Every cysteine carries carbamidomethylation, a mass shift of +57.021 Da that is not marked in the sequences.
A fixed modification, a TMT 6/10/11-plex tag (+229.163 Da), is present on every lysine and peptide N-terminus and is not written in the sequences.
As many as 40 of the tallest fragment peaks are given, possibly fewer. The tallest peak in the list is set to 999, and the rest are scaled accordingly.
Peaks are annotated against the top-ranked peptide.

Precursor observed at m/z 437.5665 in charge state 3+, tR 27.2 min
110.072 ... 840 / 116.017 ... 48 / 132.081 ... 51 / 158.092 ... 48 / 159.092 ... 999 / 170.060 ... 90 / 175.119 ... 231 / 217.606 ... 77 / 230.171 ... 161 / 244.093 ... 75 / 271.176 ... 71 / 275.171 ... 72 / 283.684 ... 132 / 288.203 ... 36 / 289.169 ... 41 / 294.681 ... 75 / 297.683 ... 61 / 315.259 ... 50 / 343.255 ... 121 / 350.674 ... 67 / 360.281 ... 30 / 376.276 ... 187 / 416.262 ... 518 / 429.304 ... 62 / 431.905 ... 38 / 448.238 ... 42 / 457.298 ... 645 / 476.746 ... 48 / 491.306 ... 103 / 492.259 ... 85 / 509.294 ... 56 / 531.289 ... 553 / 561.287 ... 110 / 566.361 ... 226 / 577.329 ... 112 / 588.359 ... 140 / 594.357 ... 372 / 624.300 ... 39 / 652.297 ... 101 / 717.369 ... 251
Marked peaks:
ion	m/z
y1 +K	376.28
y2 +D	491.31
y3 +P	588.36
y3++	294.68
b2 +FD	492.26
b3 +C	652.30
a3	624.30
tag ion	230.17
Leading candidate: FDCAPDK
Assignment confidence: 90%
Chemical formula: C52[13C]8H93N11[15N]2O17S; Theoretical neutral mass: 1309.6742 Da; Explained intensity: 13%; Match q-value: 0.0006; Protein match: Lysosomal alpha-glucosidase (Gaa, Q6P7A9); Location: 90-96; Measured neutral mass: 1309.678 Da
Likely co-fragmented peptide: INHWDGAIR, 3+, precursor 437.58. Ions: y1 175.12, y2 288.20, y4 416.26, b2 457.30, y5 531.29, b3 594.36, y6 717.37

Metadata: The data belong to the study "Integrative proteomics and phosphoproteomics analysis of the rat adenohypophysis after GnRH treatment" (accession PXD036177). The sample was obtained from Rattus norvegicus. Sample conditions: material: adenohypophysis; multiplexed conditions: negative control and GnRH (gonadorelin) treated. Protein cleavage by trypsin. Run on Q Exactive HF, fragmented with HCD.